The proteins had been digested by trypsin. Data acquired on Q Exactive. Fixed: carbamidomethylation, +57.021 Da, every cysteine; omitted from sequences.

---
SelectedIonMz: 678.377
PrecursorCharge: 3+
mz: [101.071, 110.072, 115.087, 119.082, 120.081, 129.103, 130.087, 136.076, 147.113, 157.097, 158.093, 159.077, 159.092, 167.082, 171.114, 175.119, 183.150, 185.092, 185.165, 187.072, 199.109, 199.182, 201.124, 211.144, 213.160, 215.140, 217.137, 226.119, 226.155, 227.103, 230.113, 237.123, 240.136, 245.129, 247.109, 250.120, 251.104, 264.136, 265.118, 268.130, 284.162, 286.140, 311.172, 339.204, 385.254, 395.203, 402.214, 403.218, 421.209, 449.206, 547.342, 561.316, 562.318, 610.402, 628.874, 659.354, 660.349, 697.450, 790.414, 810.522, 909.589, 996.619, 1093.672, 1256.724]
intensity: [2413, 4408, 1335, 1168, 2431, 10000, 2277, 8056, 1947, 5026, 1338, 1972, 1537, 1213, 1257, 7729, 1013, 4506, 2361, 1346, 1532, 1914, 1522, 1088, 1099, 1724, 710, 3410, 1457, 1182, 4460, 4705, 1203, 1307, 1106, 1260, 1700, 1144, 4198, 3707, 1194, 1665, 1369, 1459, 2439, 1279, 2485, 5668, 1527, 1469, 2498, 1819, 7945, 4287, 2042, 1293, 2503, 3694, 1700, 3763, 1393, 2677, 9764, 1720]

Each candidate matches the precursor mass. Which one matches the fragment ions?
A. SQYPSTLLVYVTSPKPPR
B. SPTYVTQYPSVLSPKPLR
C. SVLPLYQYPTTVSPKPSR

B, namely SPTYVTQYPSVLSPKPLR.

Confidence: secure
Interpreted peaks: 1093.672 y10, 136.076 immonium Y, 175.119 y1, 157.097 a2, 185.092 b2, 610.402 y5, 810.522 y7, 268.130 b3-H2O, 996.619 y9, 547.342 y10^2, 385.254 y3, 101.071 immonium Q, 628.874 y11^2, 1256.724 y11, 286.140 b3, 421.209 a4, 449.206 b4, 909.589 y8, 158.093 y1-NH3, 167.082 b2-H2O, 284.162 internal PSV